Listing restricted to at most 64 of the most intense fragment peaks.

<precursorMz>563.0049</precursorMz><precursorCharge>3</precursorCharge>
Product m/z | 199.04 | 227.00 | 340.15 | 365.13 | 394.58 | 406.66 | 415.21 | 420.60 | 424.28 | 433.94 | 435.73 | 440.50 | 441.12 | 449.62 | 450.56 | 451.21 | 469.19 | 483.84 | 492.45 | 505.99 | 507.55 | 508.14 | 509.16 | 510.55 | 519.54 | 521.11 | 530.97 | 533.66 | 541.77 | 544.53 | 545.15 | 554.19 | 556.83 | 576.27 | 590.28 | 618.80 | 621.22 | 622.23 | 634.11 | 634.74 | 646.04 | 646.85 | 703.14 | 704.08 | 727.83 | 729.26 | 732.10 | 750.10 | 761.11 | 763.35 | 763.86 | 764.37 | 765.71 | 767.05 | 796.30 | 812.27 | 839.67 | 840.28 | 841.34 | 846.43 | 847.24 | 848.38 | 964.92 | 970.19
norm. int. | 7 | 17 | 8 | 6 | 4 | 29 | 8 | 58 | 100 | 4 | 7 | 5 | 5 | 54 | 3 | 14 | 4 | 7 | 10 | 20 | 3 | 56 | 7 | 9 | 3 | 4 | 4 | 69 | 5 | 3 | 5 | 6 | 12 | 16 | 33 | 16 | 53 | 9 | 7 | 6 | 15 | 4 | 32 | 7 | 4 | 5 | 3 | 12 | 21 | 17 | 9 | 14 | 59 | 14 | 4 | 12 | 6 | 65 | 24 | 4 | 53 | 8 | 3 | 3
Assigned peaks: 420.60 [b_5++], 424.28 [y_5++], 451.21 [y_1], 469.19 [b_6++], 492.45 [y_6++], 508.14 [y_2], 509.16 [y_2 isotope], 521.11 [y_7++], 533.66 [b_7++], 556.83 [prec-H2O+++], 590.28 [b_8++], 618.80 [b_9++], 621.22 [y_3], 622.23 [y_3 isotope], 634.11 [y_9++], 646.04 [b_3], 646.85 [b_3 isotope], 703.14 [b_4], 704.08 [b_4 isotope], 750.10 [y_4], 840.28 [b_5], 841.34 [b_5 isotope], 847.24 [y_5], 848.38 [y_5 isotope]
Putative peptide: [TMTpro]-DLIGHPELGK[TMTpro]
Estimated confidence: 99%
Elemental formula: C64[13C]14H129N15[15N]4O21; Theoretical neutral mass: 1685.9962 Da; Precursor mass error: -1.9 ppm; Neutral mass: 1685.993 Da; Stretches of unproven order: none

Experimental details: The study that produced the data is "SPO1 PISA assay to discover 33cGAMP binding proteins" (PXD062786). Origin (species): Bacillus phage SPO1. The sample: material: phage-infected cell lysate; extract: soluble protein after heat treatment (PISA); multiplexed conditions: buffer control, 3′3′-cGAMP 200 µM, 3′3′-cGG 200 µM; heat gradient 48–58 °C. enzyme=trypsin. These are CID spectra acquired on Orbitrap Eclipse. Expect fragment mass errors of up to 0.5 m/z.